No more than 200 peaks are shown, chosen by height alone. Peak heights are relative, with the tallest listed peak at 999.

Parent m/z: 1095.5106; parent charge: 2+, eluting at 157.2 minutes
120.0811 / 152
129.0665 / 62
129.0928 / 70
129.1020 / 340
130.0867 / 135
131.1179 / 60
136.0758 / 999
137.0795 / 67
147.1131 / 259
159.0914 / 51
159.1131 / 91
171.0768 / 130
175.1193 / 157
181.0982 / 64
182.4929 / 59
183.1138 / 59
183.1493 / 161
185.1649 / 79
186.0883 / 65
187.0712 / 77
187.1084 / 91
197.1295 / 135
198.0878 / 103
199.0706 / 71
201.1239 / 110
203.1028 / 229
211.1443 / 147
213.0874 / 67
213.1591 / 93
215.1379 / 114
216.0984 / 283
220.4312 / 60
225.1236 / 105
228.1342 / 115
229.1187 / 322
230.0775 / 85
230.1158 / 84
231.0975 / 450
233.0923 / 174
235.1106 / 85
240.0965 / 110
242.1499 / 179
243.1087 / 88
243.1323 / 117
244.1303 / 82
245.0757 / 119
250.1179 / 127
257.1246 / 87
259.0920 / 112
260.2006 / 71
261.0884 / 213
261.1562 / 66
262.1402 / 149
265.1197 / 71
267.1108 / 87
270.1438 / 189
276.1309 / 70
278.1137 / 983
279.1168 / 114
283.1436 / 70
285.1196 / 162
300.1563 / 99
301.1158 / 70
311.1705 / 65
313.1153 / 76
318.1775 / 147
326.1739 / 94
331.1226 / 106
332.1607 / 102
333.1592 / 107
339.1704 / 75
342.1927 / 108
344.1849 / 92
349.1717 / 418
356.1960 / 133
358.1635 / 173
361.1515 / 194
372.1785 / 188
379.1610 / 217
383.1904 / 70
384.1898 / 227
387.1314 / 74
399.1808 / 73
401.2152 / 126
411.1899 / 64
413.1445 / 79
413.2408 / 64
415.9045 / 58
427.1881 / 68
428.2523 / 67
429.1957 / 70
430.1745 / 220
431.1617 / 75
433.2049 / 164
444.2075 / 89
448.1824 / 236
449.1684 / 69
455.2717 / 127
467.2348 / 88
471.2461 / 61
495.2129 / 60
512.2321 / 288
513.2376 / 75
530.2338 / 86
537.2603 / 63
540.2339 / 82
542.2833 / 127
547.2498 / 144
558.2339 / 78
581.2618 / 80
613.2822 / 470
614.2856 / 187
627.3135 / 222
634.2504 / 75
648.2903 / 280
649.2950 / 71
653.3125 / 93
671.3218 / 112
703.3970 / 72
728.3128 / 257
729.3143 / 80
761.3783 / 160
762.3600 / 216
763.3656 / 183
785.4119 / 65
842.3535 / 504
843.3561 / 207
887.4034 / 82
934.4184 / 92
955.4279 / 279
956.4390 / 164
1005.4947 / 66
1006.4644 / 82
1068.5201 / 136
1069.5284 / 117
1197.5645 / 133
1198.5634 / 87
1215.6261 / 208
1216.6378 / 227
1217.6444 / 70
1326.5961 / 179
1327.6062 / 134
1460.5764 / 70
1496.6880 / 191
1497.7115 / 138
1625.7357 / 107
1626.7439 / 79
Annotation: y1 +K 147.1131, y2 +D 262.1402, y3 +S 349.1717, y4 +Y 512.2321, y5 +T 613.2822, y6 +D 728.3128, y7 +N 842.3535, y8 +I 955.4279, y9 +L 1068.5201, y10 +E 1197.5645, y11 +E 1326.5961, y14 +EGL 1625.7357, b2 +YN 278.1137, b3 +T 379.1610, y1-H2O 129.1020, y1-NH3 130.0867, y2-H2O 244.1303, y4-NH3 495.2129, b2-NH3 261.0884, b3-H2O 361.1515, b4-H2O 448.1824, b4-NH3 449.1684, b5-H2O 547.2498, a2 250.1179, internal-EGL 300.1563, internal-NDT-H2O 313.1153, internal-NDT 331.1226, internal-LEE 372.1785, internal-EGLE 429.1957, internal-INDT 444.2075, imm Y 136.0758, imm Y 13C 137.0795, b2 13C 279.1168, y4 13C 513.2376, y5 13C 614.2856, y6 13C 729.3143, y7 13C 843.3561, y8 13C 956.4390, y9 13C 1069.5284, y10 13C 1198.5634, y11 13C 1327.6062, y14 13C 1626.7439
Top candidate: YNTSVEGLEELINDTYSDK (0.99)
Modifications: none
Molecular formula: C94H144N22O38
Monoisotopic mass: 2189.0012 Da
Precursor error: +2.5 ppm
Explained intensity: 43%
Bonds covered: 14 of 18
Source protein: Plasmid-related membrane protein (PMI2454, B4EWS1)
Location: 499-517
Taxon: Proteus mirabilis
Precursor neutral mass: 2189.007 Da
Order not fixed by the main ion series: Y1-N2, S4-V5, E6-L8

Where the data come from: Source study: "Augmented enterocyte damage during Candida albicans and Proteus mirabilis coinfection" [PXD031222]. Species in the dataset: Candida albicans and Proteus mirabilis HI4320. Sample details: strain: HI4320; medium: KBM cell culture medium; treatment: none (unconditioned medium); time: 5 h. Proteolytic enzyme: trypsin. Instrument = Q Exactive HF.